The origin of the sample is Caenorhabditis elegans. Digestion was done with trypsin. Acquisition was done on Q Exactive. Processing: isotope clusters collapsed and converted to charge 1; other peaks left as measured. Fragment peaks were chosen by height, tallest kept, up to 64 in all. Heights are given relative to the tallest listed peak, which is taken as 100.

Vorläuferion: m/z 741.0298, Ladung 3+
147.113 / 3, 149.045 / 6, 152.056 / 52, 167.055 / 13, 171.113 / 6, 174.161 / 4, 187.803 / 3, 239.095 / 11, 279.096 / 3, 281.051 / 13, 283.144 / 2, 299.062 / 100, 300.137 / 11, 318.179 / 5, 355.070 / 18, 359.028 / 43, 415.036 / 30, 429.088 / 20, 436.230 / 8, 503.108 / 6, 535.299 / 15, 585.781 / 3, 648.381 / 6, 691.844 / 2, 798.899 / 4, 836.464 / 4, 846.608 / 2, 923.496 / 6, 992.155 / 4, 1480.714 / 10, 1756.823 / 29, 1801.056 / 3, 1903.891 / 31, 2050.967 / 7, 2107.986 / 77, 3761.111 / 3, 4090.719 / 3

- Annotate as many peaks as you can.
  {"171.11": "b(2)", "318.18": "b(3)", "436.23": "y(3)", "535.30": "y(4)", "648.38": "y(5)", "798.90": "y(14)++", "836.46": "y(7)", "923.50": "y(8)", "1480.71": "y(13)-NH3", "1756.82": "y(15)", "1903.89": "y(16)", "2050.97": "y(17)", "2107.99": "y(18)"}

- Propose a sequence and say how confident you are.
  IGFFC(+57.02)VDRDSTSSTLVFNR
P(correct): 0.99

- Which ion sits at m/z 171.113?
  The peak at m/z 171.113 is the ion b(2), which here means the first 2 residues (IG), charge 1+.

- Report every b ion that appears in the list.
  b2 and b3.

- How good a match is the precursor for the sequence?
  The computed m/z is 741.0284; the error is therefore +1.9 ppm.